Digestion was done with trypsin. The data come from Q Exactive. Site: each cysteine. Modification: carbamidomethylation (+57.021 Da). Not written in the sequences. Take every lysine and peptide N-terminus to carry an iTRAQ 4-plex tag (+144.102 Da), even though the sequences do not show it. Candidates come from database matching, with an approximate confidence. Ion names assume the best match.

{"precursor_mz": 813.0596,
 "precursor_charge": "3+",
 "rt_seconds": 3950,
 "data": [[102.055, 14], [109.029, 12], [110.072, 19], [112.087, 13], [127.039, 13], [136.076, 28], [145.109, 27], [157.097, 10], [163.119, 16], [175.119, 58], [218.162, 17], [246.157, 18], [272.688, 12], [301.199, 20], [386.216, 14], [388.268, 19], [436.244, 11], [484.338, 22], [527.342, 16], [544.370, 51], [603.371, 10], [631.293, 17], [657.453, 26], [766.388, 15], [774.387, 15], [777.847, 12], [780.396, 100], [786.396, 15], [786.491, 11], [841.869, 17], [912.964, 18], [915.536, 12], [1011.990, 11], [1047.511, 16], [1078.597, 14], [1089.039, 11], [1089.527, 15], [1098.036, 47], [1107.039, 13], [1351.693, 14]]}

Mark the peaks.
175.12 y1 +R, 544.37 y3 +PK, 272.69 y3++, 657.45 y4 +I, 786.49 y5 +E, 915.54 y6 +E, 1078.60 y7 +Y, 1351.69 y10 +GSE, 912.96 y14++, 246.16 b1 +T, 527.34 y3-NH3, 1011.99 y16-H3PO4++, 1047.51 y17-H3PO4++, 386.22 b3-H3PO4, 631.29 b11-H3PO4++, 841.87 b14-H3PO4++, 218.16 a1, 780.40 prec-H3PO4+++, 102.06 imm. E, 112.09 imm. R-NH3, 136.08 imm. Y, 145.11 tag ion

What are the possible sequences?
TAS[Phospho]ETRSEGSEYEEIPKR (good, 90%)

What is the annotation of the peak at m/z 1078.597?
The m/z 1078.597 peak is y7, meaning the last 7 residues (YEEIPKR), charge 1+.

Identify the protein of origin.
Protein PRRC2A (Prrc2a, Q7TSC1), residues 1081 to 1098.

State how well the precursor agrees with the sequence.
Calculated m/z 813.0544 implies an error of +6.4 ppm.